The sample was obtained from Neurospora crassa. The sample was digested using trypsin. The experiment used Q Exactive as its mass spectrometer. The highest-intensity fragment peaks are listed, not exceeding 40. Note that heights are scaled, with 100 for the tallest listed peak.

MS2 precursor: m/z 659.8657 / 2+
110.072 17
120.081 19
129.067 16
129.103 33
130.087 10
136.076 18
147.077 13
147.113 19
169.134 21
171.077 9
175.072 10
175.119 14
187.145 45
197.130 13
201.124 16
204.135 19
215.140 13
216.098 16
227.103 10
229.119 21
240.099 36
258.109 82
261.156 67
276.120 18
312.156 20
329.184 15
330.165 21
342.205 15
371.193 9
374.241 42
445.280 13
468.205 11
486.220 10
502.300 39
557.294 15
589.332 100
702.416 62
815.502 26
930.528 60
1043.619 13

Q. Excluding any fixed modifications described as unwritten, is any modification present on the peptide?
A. Negative.

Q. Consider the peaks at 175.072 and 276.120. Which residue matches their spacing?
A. The gap amounts to 101.048; the matching residue is threonine (T) at residue mass 101.048.

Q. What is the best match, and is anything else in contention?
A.
1. SSTIDLISGALGGK [very strong]

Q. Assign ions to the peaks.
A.
129.067,internal GA
129.103,y1-H2O
130.087,y1-NH3
147.077,a2
147.113,y1
175.072,b2
187.145,internal TI-CO
197.130,internal TI-H2O
201.124,internal IS
204.135,y2
215.140,internal TI
216.098,internal SGA
229.119,internal ID
258.109,b3-H2O
261.156,y3
276.120,b3
312.156,internal TID-H2O
329.184,internal ISGA
330.165,internal TID
342.205,internal IDL
371.193,b4-H2O
374.241,y4
445.280,y5
486.220,b5-H2O
502.300,y6
589.332,y7
702.416,y8
815.502,y9
930.528,y10
1043.619,y11